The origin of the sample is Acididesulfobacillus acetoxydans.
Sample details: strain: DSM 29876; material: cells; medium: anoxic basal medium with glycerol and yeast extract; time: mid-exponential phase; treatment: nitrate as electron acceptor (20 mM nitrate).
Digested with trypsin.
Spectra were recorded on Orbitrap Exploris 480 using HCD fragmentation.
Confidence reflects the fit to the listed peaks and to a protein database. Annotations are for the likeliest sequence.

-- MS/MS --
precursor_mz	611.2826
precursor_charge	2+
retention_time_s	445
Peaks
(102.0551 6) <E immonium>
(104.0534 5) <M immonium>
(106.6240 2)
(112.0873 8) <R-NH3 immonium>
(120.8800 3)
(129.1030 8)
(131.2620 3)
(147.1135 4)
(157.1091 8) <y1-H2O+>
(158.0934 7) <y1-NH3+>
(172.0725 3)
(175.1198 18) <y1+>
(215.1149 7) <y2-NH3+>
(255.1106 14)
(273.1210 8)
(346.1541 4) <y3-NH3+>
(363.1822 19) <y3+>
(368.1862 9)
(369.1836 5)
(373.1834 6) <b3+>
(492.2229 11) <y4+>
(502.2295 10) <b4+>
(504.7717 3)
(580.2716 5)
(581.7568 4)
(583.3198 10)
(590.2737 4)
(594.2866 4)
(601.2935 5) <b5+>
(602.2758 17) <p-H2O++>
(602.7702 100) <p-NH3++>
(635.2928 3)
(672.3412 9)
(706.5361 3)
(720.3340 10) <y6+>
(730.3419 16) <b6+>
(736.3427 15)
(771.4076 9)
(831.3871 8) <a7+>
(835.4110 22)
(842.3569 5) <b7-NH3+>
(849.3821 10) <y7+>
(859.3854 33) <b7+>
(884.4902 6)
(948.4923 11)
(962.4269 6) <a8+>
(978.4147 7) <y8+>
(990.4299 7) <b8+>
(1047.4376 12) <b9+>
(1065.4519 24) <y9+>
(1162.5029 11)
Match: RSEEVEEMGR - 99%
Mods: none
Elemental formula: C47H80N16O20S
Error: +4.2 ppm
Share of listed intensity explained: 67%
Bond coverage: 9 of 9
From protein: Glycerol-3-phosphate dehydrogenase [NAD(P)+] (gpsA, A0A8S0XC51)
Location: 33-42
Species: Acididesulfobacillus acetoxydans